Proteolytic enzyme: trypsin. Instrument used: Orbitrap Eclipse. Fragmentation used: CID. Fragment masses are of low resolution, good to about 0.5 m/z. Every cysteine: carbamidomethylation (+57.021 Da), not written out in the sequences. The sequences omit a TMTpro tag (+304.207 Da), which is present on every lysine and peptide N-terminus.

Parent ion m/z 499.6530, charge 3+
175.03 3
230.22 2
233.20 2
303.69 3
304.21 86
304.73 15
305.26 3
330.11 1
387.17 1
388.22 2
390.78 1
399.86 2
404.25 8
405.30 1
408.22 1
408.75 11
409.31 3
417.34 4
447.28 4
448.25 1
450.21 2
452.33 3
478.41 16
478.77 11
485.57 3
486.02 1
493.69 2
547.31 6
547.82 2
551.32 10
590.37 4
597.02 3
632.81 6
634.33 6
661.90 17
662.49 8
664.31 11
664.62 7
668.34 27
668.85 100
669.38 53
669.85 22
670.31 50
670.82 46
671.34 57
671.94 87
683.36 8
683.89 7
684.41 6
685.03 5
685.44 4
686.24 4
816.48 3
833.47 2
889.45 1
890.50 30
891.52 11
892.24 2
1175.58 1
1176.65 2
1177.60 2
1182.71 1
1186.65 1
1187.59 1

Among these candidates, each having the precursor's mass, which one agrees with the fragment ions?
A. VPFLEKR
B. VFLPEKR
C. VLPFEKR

B: VFLPEKR. Matched ions (b and y): 6 for A, 10 for B and 6 for C.

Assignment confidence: 99%
Fragment matches: y1 175.03; y2(2+) 304.21; b1 404.25; b1+i 405.30; y4-NH3(2+) or y4-H2O(2+) 408.75; y4(2+) 417.34; precursor-H2O(3+) 493.69; y6(2+) 547.31; b2 551.32; y2-NH3 590.37; b6(2+) 661.90; b3 664.31; y4-NH3 816.48; y4 833.47; b5 890.50; b5+i 891.52